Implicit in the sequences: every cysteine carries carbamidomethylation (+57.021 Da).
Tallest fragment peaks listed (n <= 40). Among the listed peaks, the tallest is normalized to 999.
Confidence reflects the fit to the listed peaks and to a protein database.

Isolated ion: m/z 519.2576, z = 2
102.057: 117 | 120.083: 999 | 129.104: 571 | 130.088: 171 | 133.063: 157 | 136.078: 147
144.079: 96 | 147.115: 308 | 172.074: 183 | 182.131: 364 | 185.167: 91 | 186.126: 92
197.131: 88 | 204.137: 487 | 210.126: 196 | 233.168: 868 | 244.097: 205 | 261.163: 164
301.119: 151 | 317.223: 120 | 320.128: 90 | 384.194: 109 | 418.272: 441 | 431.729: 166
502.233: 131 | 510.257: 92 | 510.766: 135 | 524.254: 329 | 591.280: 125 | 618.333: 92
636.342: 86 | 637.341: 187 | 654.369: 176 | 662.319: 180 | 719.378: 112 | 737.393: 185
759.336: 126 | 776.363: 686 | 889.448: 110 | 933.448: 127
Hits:
1. NGETW(diox)TIGK - fairly high
Calculated mass: 1036.4825 Da
Cleavages seen: 7 of 8
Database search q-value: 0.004
Precursor neutral mass: 1036.501 Da
Residues the ladder does not order: N1-G2
Explained peaks:
- E immonium, 102.057
- y1-H2O, 129.104
- y1-NH3, 130.088
- a2, 144.079
- y1, 147.115
- b2, 172.074
- y2-H2O, 186.126
- y2, 204.137
- b3, 301.119
- y3, 317.223
- y4, 418.272
- y5-H2O, 618.333
- y5, 636.342
- y6-H2O, 719.378
- y6, 737.393

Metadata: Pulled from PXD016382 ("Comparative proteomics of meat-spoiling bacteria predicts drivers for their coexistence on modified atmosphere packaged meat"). Sample details: material: bacterial cells; medium: meat simulation medium; time: exponential growth phase. Enzyme used for proteolysis: trypsin. These are HCD spectra acquired on Q Exactive HF-X.